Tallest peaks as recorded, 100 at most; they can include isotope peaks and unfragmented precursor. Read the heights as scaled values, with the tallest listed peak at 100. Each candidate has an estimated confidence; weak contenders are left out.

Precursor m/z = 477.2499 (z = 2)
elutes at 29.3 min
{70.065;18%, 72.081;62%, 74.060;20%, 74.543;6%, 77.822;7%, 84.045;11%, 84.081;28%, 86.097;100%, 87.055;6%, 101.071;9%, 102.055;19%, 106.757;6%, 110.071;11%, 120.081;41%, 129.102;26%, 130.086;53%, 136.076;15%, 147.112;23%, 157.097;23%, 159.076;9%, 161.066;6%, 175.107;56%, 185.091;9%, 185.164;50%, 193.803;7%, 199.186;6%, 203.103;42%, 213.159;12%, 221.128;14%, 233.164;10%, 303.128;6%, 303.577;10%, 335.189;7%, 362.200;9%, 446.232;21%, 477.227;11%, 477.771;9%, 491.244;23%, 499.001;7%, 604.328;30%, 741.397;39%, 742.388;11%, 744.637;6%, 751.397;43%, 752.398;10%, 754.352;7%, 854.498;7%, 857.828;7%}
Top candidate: TTFLEQSK
ID confidence: very strong, 99%
Other contenders: none found
Calculated monoisotopic mass: 952.4866 Da
Intensity explained: 57%
Organism: Bos taurus
Neutral mass: 952.485 Da
Matched peaks:
- y1+, 147.112
- y3+, 362.200
- y4+, 491.244
- y5+, 604.328
- y6+, 751.397
- b2+, 203.103
- y1-H2O+, 129.102
- y1-NH3+, 130.086
- b2-H2O+, 185.091
- a1+, 74.060
- a2+, 175.107
- E-H2O immonium, 84.045
- K-NH3 immonium, 84.081
- L/I immonium, 86.097
- Q immonium, 101.071
- E immonium, 102.055
- F immonium, 120.081
- y6+ M+1, 752.398

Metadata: The origin of the sample is Bos taurus. Recorded for this sample: strain: German Holstein; material: kidney cortex and medulla; medium: total mixed ration, 15% crude protein. Proteins were subjected to digestion with trypsin. Spectra from Q Exactive HF.